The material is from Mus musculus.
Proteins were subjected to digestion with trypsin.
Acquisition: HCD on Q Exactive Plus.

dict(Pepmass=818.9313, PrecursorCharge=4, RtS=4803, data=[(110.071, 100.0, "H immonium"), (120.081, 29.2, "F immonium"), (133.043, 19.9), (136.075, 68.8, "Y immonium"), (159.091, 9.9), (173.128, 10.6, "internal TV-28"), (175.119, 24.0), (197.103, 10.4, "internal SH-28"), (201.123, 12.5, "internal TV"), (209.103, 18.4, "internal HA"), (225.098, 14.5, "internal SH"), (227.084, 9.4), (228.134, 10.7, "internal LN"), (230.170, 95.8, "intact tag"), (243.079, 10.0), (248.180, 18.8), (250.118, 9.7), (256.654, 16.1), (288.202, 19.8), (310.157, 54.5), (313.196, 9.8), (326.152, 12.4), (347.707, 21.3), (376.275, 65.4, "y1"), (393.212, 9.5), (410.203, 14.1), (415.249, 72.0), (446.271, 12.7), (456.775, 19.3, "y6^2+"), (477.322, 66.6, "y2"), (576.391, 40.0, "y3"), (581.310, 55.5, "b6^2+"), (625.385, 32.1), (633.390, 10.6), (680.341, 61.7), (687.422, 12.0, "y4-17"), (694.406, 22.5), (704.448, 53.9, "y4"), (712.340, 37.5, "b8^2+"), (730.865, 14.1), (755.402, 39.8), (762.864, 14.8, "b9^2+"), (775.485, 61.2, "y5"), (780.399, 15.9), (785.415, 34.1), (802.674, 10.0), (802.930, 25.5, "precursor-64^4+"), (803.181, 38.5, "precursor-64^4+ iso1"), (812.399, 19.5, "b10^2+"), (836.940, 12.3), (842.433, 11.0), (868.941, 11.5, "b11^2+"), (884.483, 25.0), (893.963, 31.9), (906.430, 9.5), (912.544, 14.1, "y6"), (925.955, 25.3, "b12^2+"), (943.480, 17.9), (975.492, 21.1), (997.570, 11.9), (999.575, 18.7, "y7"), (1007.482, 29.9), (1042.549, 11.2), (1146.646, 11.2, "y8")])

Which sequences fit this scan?
(tmt)-EENK(tmt)SDM(ox)N(deam)TVLNYIFSHAQVTK(tmt) - 95%

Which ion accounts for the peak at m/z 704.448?
Assignment for m/z 704.448: y4, i.e. the last 4 residues (QVTK), charge 1+.